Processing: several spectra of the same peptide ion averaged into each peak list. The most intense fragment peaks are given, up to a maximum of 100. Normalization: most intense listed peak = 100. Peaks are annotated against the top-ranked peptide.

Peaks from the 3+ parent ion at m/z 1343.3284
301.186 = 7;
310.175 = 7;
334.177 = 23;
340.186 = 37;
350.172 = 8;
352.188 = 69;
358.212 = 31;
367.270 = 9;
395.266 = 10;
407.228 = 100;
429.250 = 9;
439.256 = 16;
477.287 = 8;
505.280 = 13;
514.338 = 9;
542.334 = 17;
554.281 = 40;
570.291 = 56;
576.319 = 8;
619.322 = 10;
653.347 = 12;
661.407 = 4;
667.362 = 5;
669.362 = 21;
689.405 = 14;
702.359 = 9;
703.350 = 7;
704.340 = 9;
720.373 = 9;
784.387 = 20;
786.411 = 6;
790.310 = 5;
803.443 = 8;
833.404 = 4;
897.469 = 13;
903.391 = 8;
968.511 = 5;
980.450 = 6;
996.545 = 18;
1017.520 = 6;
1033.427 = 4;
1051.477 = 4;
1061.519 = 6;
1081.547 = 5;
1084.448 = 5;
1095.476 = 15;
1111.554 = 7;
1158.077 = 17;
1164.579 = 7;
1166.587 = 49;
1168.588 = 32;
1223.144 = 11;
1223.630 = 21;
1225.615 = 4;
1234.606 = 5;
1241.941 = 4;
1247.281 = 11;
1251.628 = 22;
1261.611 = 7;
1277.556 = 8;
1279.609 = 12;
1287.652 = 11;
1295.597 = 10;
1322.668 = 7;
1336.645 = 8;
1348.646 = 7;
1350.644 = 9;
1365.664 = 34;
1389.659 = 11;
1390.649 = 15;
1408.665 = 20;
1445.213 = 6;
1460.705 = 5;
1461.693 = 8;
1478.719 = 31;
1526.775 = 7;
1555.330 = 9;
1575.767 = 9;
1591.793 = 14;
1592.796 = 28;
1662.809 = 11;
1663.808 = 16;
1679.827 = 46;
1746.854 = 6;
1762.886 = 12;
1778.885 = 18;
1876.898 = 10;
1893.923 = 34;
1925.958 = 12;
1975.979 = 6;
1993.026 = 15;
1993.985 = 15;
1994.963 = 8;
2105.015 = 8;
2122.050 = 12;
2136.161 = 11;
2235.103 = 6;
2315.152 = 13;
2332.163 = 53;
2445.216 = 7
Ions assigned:
  350.172 y_3-NH3
  367.270 a_4
  395.266 b_4
  514.338 a_5
  542.334 b_5
  661.407 a_6
  689.405 b_6
  786.411 b_7-NH3
  803.443 b_7
  1017.520 b_9-H2O
  1164.579 b_10
  1168.588 y_10
  1225.615 y_11
  1251.628 a_11
  1261.611 b_11-H2O
  1279.609 b_11
  1350.644 b_12
  1389.659 b_13-H2O
  1390.649 b_13-NH3
  1460.705 b_14-H2O
  1461.693 b_14-NH3
  1478.719 b_14
  1591.793 b_15
  1679.827 y_15-H2O
  2445.216 b_23
First choice: IAPIFFNTMEDAGALPIEVDVSNLNMGDVIDVYPYKG
ID confidence: probable, 90%
Close rivals: -
Mods: none
Elemental formula: C183H279N41O57S2
Share of listed intensity explained: 21%
Backbone bonds with an ion: 12 of 36
Species: Escherichia coli
Order not shown by the fragments: I1-I4, T8-E10, G13-A14, P16-N23, L24-M26, D28-G37

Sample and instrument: Organism(s): Escherichia coli. Fragmented using HCD.